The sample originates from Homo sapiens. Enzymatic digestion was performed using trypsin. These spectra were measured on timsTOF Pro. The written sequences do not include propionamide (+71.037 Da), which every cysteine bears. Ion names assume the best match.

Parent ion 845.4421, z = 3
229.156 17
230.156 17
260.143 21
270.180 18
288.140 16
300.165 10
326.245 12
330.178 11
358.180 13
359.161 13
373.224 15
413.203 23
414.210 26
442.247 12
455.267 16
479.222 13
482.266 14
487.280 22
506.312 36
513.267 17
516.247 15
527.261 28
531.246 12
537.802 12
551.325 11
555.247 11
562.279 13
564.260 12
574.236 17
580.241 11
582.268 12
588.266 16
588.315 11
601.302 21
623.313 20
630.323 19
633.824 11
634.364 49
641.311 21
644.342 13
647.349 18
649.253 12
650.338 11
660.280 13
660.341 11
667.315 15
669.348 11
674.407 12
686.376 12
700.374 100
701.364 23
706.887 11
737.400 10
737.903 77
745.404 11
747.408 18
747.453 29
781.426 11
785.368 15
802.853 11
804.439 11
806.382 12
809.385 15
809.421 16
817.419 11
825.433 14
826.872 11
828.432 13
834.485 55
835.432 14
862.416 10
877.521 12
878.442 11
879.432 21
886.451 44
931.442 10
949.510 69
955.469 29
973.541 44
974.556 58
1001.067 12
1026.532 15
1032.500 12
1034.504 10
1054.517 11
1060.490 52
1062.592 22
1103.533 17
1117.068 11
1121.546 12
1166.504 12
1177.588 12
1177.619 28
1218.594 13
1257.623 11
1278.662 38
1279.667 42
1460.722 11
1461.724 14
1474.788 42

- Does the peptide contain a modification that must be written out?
  No, nothing to report.

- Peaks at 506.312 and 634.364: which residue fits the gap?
  It works out to 128.052, which fits glutamine (Q) (residue mass 128.059).

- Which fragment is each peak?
  * 506.312 = y_4
* 634.364 = y_5 +Q
* 747.453 = y_6 +I
* 834.485 = y_7 +S
* 949.510 = y_8 +D
* 1062.592 = y_9 +L
* 1177.619 = y_10 +D
* 1278.662 = y_11 +T
* 1474.788 = y_13 +PV
* 737.903 = y_13++
* 288.140 = b_2 +CL
* 601.302 = b_5 +IAE
* 700.374 = b_6 +V
* 886.451 = b_7 +W
* 1060.490 = b_8 +C
* 260.143 = a_2
* 373.224 = a_3
* 1032.500 = a_8
* 413.203 = int. PVTD
* 641.311 = int. PVTDLD
* 1279.667 = y_11 isotope

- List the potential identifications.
  CLIAEVWCPVTDLDSIQFALR (almost certain)